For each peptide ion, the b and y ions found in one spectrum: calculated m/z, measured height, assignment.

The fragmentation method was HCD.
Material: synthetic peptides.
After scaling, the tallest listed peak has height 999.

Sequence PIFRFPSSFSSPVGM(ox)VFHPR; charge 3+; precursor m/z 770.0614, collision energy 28
BEGIN PEAKS
m/z:175.119; I:154; assignment:y(1)
m/z:211.144; I:151; assignment:b(2)
m/z:272.172; I:526; assignment:y(2)
m/z:409.231; I:231; assignment:y(3)
m/z:430.216; I:132; assignment:y(7)^2
m/z:466.753; I:69; assignment:b(8)^2
m/z:479.750; I:53; assignment:y(8)^2
m/z:514.314; I:62; assignment:b(4)
m/z:528.276; I:999; assignment:y(9)^2
m/z:540.287; I:193; assignment:b(9)^2
m/z:556.299; I:233; assignment:y(4)
m/z:571.792; I:242; assignment:y(10)^2
m/z:583.803; I:215; assignment:b(10)^2
m/z:615.308; I:72; assignment:y(11)^2
m/z:627.319; I:108; assignment:b(11)^2
m/z:655.367; I:137; assignment:y(5)
m/z:661.382; I:125; assignment:b(5)
m/z:675.846; I:105; assignment:b(12)^2
m/z:725.380; I:79; assignment:b(13)^2
m/z:753.891; I:85; assignment:b(14)^2
m/z:802.403; I:102; assignment:y(6)
m/z:827.408; I:140; assignment:b(15)^2
m/z:859.424; I:482; assignment:y(7)
m/z:932.499; I:170; assignment:b(8)
m/z:958.493; I:175; assignment:y(8)
m/z:1019.006; I:143; assignment:b(18)^2
m/z:1049.520; I:178; assignment:y(18)^2
m/z:1055.546; I:615; assignment:y(9)
m/z:1079.567; I:205; assignment:b(9)
m/z:1142.578; I:113; assignment:y(10)
m/z:1166.599; I:224; assignment:b(10)
m/z:1229.609; I:74; assignment:y(11)
m/z:1253.631; I:460; assignment:b(11)
END PEAKS

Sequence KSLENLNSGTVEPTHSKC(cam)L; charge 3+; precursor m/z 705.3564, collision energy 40
BEGIN PEAKS
m/z:132.102; I:126; assignment:y(1)
m/z:216.134; I:548; assignment:b(2)
m/z:292.133; I:999; assignment:y(2)
m/z:322.663; I:172; assignment:y(5)^2
m/z:329.218; I:120; assignment:b(3)
m/z:373.187; I:94; assignment:y(6)^2
m/z:420.228; I:406; assignment:y(3)
m/z:421.713; I:177; assignment:y(7)^2
m/z:443.735; I:80; assignment:b(8)^2
m/z:458.261; I:270; assignment:b(4)
m/z:486.234; I:40; assignment:y(8)^2
m/z:507.260; I:442; assignment:y(4)
m/z:522.770; I:59; assignment:b(10)^2
m/z:572.304; I:389; assignment:b(5)
m/z:644.318; I:679; assignment:y(5)
m/z:685.388; I:496; assignment:b(6)
m/z:745.366; I:253; assignment:y(6)
m/z:799.431; I:245; assignment:b(7)
m/z:842.419; I:767; assignment:y(7)
m/z:886.463; I:104; assignment:b(8)
m/z:943.484; I:182; assignment:b(9)
m/z:971.461; I:93; assignment:y(8)
m/z:1044.532; I:197; assignment:b(10)
m/z:1070.530; I:59; assignment:y(9)
END PEAKS

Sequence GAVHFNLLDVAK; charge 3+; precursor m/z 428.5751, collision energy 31
BEGIN PEAKS
m/z:129.066; I:81; assignment:b(2)
m/z:147.113; I:350; assignment:y(1)
m/z:218.150; I:608; assignment:y(2)
m/z:317.218; I:328; assignment:y(3)
m/z:365.193; I:89; assignment:b(4)
m/z:370.198; I:72; assignment:b(7)^2
m/z:432.245; I:999; assignment:y(4)
m/z:512.262; I:215; assignment:b(5)
m/z:528.795; I:200; assignment:y(9)^2
m/z:545.329; I:533; assignment:y(5)
m/z:569.306; I:44; assignment:b(11)^2
m/z:578.330; I:135; assignment:y(10)^2
m/z:626.305; I:518; assignment:b(6)
m/z:658.413; I:66; assignment:y(6)
m/z:739.389; I:454; assignment:b(7)
m/z:919.525; I:129; assignment:y(8)
END PEAKS